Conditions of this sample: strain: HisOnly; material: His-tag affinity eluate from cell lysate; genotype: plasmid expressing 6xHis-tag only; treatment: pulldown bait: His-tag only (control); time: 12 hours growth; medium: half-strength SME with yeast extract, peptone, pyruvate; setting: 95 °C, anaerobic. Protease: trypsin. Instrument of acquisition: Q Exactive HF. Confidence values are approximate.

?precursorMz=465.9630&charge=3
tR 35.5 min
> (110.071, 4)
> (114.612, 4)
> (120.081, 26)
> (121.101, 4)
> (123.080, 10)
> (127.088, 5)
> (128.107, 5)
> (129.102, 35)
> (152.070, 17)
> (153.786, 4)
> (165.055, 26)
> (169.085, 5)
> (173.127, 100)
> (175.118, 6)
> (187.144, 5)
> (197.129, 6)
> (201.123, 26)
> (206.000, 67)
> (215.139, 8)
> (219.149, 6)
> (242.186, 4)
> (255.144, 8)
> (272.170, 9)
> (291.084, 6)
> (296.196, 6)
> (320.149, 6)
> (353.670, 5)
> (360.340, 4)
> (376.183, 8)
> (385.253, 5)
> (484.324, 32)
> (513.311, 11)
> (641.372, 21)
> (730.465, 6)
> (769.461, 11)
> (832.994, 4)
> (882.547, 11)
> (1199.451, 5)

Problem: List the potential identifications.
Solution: TVITVLKQAGLPR [0.99]

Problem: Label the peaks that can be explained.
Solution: 173.127 is a2 | 175.118 is y1 | 187.144 is IT-CO internal | 197.129 is IT-H2O internal | 201.123 is b2 | 215.139 is IT internal | 242.186 is LK internal | 255.144 is y2-NH3 | 272.170 is y2 | 296.196 is b3-H2O | 385.253 is y3 | 513.311 is y5 | 641.372 is y6 | 769.461 is y7 | 882.547 is y8

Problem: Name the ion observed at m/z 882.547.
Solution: That peak, m/z 882.547, is y8: the last 8 residues (LKQAGLPR), charge 1+.

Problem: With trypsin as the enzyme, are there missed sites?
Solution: Missed cleavages: 1; C-terminal to K7.

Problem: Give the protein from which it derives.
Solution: HTH-type sugar sensing transcriptional regulator TrmBL1 (trmBL1, Q8U4G4), residues 266 to 278.

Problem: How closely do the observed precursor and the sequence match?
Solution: The calculated m/z equals 465.9609; accordingly, the error equals +4.5 ppm.